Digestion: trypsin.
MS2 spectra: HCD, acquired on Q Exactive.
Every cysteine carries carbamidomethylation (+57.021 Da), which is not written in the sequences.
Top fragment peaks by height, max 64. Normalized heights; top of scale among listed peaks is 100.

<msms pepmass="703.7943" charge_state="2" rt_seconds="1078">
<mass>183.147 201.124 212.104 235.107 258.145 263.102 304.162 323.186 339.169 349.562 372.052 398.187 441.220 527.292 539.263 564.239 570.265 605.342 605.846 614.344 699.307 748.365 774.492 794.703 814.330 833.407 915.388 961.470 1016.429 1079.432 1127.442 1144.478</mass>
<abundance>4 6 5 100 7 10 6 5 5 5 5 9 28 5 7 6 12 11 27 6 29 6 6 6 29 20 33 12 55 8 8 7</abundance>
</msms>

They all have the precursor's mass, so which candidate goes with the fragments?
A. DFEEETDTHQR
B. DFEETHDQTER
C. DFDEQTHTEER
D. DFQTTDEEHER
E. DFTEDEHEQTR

Candidate D. The number of matched b and y ions is 2 for A, 3 for B, 3 for C, 9 for D and 2 for E.

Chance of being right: 99%
Annotation:
- a2, 235.107
- y8, 1016.429
- y7, 915.388
- y5, 699.307
- y6, 814.330
- y3, 441.220
- y4, 570.265
- b2, 263.102
- y9, 1144.478
- y9-17^2, 564.239
- y2, 304.162